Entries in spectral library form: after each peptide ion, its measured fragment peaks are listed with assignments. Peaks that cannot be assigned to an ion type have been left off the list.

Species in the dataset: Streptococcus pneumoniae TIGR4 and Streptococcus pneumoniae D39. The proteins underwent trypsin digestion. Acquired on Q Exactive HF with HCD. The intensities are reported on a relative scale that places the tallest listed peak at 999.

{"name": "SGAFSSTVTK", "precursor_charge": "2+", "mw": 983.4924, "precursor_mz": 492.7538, "mz": [769.411, 622.342, 347.233, 248.161, 216.099, 198.087, 147.113, 145.061, 130.088, 129.102, 120.081, 117.066, 84.082], "intensity": [329, 410, 152, 281, 487, 264, 250, 929, 196, 612, 999, 340, 380], "ann": ["y7", "y6", "y3", "y2", "b3", "b3-H2O", "y1", "b2", "y1-NH3", "y1-H2O", "imm. F", "a2", "imm. K-NH3"]}
How sure: 99%

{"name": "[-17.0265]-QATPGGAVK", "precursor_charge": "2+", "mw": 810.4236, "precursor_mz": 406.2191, "mz": [528.308, 431.260, 374.238, 317.220, 284.128, 283.140, 264.659, 212.102, 183.077, 155.081, 147.112, 130.087, 129.102, 84.081, 84.045, 74.061, 72.081, 70.066], "intensity": [570, 427, 357, 200, 159, 781, 821, 208, 175, 151, 727, 533, 471, 553, 357, 758, 285, 999], "ann": ["y6", "y5", "y4", "y3", "b3", "internal PGGA", "y6++", "internal PGG", "b2", "a2", "y1", "y1-NH3", "y1-H2O", "imm. K-NH3", "a1", "imm. T", "imm. V", "imm. P"]}
How sure: 99%

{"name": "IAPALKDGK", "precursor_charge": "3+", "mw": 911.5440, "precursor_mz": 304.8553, "mz": [631.376, 364.717, 319.160, 204.133, 169.097, 157.133, 147.112, 141.102, 130.085, 129.103, 86.097, 84.081, 70.066], "intensity": [168, 176, 108, 217, 226, 227, 137, 276, 103, 368, 999, 228, 586], "ann": ["y6", "y7++", "y3", "y2", "internal AP", "a2", "y1", "internal AP-CO", "y1-NH3", "y1-H2O", "imm. L/I", "imm. K-NH3", "imm. P"]}
How sure: 99%